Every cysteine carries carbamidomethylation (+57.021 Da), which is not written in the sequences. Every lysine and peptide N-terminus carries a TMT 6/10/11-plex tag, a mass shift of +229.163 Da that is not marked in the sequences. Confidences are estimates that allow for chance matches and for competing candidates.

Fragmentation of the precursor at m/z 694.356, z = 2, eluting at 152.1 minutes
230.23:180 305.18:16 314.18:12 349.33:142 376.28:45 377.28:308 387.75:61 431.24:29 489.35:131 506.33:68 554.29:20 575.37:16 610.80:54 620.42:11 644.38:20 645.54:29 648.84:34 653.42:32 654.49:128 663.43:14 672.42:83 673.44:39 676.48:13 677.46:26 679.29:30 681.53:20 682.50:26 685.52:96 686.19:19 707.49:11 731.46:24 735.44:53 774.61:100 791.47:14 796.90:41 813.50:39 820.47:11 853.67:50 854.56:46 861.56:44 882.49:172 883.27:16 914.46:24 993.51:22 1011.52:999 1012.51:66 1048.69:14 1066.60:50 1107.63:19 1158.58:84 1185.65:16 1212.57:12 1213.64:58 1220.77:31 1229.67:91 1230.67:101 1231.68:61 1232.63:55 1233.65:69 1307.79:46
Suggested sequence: FPTCFPSFR, high
Chemical formula: C63[13C]4H95N14[15N]O15S
Matched intensity: 53%
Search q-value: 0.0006
Measured neutral mass: 1386.697 Da
Explained peaks: 653.42 -> y5, 813.50 -> y6, 914.46 -> y7, 1011.52 -> y8, 377.28 -> b1, 575.37 -> b3, 735.44 -> b4, 882.49 -> b5, 1066.60 -> b7, 1213.64 -> b8, 489.35 -> y4-NH3, 993.51 -> y8-H2O, 349.33 -> a1, 685.52 -> p-H2O++, 1012.51 -> y8 M+1

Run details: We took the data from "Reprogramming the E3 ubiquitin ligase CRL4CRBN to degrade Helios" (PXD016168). The sample analysed here came from Homo sapiens. Sample conditions: run type: fraction series; strain: Jurkat; material: cells; health: T-cell acute lymphoblastic leukemia cell line; time: 4 hours; tmt channels: vehicle (DMSO) x3, ALV1 1 µM, ALV2 1 µM; fraction: 16. The proteins were cleaved with trypsin. Tandem mass spectra were obtained on Orbitrap Fusion Lumos by means of CID fragmentation. Fragments were measured at unit resolution, so match them within 0.5 m/z.